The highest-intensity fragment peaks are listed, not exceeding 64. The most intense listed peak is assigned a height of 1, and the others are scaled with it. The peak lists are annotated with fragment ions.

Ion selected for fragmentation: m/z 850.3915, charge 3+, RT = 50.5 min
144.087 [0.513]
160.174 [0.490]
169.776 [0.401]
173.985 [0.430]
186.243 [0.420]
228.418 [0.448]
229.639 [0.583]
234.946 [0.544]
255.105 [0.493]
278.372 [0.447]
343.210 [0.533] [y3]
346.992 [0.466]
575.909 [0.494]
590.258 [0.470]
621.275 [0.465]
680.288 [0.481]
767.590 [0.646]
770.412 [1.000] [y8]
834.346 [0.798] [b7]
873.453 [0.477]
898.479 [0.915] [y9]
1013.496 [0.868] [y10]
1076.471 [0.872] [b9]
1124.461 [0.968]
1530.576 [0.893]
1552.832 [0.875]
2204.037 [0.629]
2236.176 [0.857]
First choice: QSRMDTDLETMDLDQGGEALAPR
Assignment confidence: highly likely
Precursor error: -0.3 ppm
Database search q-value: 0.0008
Organism: Homo sapiens
Measured neutral mass: 2548.153 Da

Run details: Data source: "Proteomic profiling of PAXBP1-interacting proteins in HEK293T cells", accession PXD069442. Species of origin: Homo sapiens. The study maps the protein interaction network of the spliceosome assembly factor PAXBP1 in HEK293T cells to understand how it mediates spliceosome assembly and alternative splicing. Recorded for this sample: strain: HEK293T; material: cells; extract: in-gel tryptic digest of gel slices. Proteins were digested with trypsin. Run on Orbitrap Fusion, fragmented with HCD.